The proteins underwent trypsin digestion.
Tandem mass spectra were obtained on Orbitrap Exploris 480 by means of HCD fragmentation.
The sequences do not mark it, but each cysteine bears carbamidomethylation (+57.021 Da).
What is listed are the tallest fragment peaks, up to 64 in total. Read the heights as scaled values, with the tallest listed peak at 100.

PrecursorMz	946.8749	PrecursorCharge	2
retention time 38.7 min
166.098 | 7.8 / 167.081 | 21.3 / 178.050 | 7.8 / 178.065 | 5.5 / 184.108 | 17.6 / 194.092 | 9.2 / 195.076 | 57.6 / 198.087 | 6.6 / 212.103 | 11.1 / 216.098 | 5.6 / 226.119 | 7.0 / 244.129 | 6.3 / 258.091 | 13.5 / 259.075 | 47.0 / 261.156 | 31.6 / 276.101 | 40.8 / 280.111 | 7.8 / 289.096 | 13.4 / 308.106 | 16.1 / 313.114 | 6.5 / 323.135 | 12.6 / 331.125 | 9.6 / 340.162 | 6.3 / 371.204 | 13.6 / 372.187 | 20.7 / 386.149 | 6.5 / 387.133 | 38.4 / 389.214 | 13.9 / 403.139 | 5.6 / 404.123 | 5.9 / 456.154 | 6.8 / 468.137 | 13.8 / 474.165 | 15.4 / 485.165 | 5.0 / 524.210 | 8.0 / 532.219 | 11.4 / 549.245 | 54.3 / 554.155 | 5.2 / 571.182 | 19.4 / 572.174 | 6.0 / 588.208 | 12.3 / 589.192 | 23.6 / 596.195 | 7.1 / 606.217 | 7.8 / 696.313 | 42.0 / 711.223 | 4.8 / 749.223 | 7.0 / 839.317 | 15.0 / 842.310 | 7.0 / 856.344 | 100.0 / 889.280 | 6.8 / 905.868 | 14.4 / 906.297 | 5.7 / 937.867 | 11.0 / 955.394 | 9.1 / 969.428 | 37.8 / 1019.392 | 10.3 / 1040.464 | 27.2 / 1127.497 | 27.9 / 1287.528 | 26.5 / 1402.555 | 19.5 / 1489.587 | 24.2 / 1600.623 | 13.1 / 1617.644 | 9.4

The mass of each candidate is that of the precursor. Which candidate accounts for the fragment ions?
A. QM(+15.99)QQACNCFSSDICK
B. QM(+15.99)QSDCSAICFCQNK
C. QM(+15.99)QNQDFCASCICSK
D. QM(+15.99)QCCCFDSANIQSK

Candidate B, QM(+15.99)QSDCSAICFCQNK. Matched ions (b and y): 4 for A, 14 for B, 3 for C and 3 for D.

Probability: 99%
Explained peaks:
y(2)	261.16
y(3)	389.21
y(4)	549.25
y(5)	696.31
y(6)	856.34
y(7)	969.43
y(8)	1040.46
y(9)	1127.50
y(10)	1287.53
y(11)	1402.56
y(12)	1489.59
y(13)	1617.64
b(2)	276.10
b(5)	606.22
y(2)-NH3	244.13
y(3)-H2O	371.20
y(3)-NH3	372.19
y(4)-NH3	532.22
y(6)-NH3	839.32
y(13)-NH3	1600.62
b(2)-CH4SO	212.10
b(2)-H2O	258.09
b(2)-NH3	259.08
b(3)-CH4SO	340.16
b(3)-H2O	386.15
b(3)-NH3	387.13
b(4)-NH3	474.17
b(5)-H2O	588.21
b(5)-NH3	589.19
b(6)-NH3	749.22
b(9)-H2O	1019.39
parent-H2O++	937.87
int. QS-H2O	198.09
int. QS	216.10
int. CF-CO	280.11
int. CQ	289.10
int. CF	308.11
int. QSD-H2O	313.11
int. QSD	331.13
int. CQN	403.14
int. CFC	468.14
int. CFCQ	596.20